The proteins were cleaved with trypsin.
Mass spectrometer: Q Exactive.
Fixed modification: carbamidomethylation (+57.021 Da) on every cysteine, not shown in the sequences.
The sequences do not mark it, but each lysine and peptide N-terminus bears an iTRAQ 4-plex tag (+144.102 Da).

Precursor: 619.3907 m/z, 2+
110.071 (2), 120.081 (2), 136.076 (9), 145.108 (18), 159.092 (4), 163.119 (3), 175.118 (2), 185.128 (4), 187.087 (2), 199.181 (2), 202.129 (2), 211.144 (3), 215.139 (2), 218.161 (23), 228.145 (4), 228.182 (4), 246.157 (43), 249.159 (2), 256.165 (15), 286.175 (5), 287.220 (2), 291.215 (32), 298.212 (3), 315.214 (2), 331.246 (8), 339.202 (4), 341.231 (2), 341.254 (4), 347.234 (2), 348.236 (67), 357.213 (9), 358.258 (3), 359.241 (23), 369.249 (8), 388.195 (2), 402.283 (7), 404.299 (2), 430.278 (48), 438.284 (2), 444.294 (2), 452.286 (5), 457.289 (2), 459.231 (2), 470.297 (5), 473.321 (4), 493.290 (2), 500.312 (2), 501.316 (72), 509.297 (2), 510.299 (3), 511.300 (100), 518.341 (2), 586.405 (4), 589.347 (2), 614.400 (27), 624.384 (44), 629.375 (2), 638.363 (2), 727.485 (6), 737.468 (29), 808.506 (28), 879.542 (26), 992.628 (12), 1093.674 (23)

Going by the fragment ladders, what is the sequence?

At charge 2+, a precursor m/z of 619.3907 gives a neutral mass of 1236.767 Da.

y ions: C-terminus first, starting mass water plus a proton (19.018):
y1 291.215: +272.197 = K(+144.10)
y2 348.236: +57.021 = G
y3 511.300: +163.064 = Y
y4 624.384: +113.084 = L/I
y5 737.468: +113.084 = L/I
y6 808.506: +71.038 = A
y7 879.542: +71.036 = A
y8 992.628: +113.086 = L/I
From the final y ion to the full peptide (MH+): 245.15 = T with the terminal +144.10

b series | from N-terminus | start H+ (1.007):
b1 246.157: +245.150 = T with the terminal +144.10
b2 359.241: +113.084 = L/I
b3 430.278: +71.037 = A
b4 501.316: +71.038 = A
b5 614.400: +113.084 = L/I
b6 727.485: +113.085 = L/I
Remaining mass between the last b ion and MH+ - H2O: 492.28 = a gap that this step does not resolve

The peptide TIAALIYGK is the match, with a theoretical mass of 1236.769 Da. Note that the steps do not separate L from I.

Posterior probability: 99%
Interpreted peaks:
511.300	y3
501.316	b4
348.236	y2
430.278	b3
624.384	y4
246.157	b1
291.215	y1
737.468	y5
808.506	y6
614.400	b5
879.542	y7
359.241	b2
218.161	a1
145.108	intact tag
256.165	internal IAA
992.628	y8
136.076	immonium Y
331.246	a2
369.249	internal IAAL
402.283	a3
727.485	b6
586.405	a5
185.128	internal IA
473.321	a4
298.212	internal ALI
341.231	b2-H2O
493.290	y3-H2O